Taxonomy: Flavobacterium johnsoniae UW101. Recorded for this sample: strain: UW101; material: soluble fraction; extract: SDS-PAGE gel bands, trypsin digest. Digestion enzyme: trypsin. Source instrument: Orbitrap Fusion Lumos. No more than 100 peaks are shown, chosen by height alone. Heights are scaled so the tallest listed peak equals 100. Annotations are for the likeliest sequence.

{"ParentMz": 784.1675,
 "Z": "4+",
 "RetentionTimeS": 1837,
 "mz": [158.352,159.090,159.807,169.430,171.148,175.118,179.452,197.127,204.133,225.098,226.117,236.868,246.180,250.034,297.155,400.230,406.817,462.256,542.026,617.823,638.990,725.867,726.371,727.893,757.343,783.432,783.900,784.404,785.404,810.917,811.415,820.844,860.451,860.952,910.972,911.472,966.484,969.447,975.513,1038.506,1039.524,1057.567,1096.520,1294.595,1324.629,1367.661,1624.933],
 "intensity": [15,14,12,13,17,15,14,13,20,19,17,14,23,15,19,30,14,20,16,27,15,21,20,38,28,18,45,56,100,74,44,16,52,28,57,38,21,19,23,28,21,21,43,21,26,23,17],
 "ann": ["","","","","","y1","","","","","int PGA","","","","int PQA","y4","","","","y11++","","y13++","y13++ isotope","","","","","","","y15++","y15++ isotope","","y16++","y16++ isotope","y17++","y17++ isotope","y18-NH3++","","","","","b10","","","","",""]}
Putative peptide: TPQASPKAYIKQTVGLTDVEVTYSRPGAR [fairly high, 90%]
Chemical formula: C138H225N39O44
Bond coverage: 8 of 28
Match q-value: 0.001
From protein: DUF2911 domain-containing protein (Fjoh_2778, A5FG64)
Location: 23-51
Observed mass: 3132.641 Da
Residues the ladder does not order: T1-I10, K11-Q12, G15-L16, T17-D18, V19-R25, P26-A28